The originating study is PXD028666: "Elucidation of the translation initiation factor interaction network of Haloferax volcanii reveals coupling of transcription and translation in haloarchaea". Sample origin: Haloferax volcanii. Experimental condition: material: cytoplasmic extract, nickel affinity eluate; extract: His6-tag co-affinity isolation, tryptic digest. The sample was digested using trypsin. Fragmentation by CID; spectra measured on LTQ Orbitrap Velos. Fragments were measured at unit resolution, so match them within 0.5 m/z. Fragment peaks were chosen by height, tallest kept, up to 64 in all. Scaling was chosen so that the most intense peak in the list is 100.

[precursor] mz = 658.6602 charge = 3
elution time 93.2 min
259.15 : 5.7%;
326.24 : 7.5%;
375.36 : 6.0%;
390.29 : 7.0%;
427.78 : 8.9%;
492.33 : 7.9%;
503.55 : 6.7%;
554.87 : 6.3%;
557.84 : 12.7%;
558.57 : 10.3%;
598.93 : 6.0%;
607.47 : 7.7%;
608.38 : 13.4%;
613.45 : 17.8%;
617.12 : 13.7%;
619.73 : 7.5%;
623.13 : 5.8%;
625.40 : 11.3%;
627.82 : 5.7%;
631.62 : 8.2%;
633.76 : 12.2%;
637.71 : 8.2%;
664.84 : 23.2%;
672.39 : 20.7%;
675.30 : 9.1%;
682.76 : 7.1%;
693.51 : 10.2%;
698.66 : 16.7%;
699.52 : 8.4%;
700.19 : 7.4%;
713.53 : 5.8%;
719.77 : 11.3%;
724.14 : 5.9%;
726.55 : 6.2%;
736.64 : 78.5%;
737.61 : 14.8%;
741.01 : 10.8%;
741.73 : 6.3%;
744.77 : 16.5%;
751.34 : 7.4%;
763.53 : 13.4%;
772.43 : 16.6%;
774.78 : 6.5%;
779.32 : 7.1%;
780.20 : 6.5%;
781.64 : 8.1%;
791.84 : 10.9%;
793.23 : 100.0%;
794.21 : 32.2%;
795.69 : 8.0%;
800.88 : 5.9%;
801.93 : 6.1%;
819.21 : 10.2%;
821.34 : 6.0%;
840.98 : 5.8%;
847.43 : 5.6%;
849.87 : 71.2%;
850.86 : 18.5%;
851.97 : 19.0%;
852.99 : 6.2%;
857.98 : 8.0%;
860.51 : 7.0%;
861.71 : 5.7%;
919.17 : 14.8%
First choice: M[Oxidation]ELLEEVMERPPESIR
Certainty: very strong
Other contenders: none
Modified residues: oxidation on M1 | Precursor mass error: -0.5 ppm | Explained intensity: 36% | Bonds covered: 8 of 15 | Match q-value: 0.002 | Neutral mass: 1972.959 Da | Order taken from the database: M1-E2, R10-E13, S14-R16
Peaks accounted for:
- b2-H2O, 259.15
- y3, 375.36
- b3, 390.29
- y7²⁺, 427.78
- y8²⁺, 492.33
- y9²⁺, 557.84
- y10²⁺, 607.47
- y12²⁺, 736.64
- y13²⁺, 793.23
- y14²⁺, 849.87
- b7, 860.51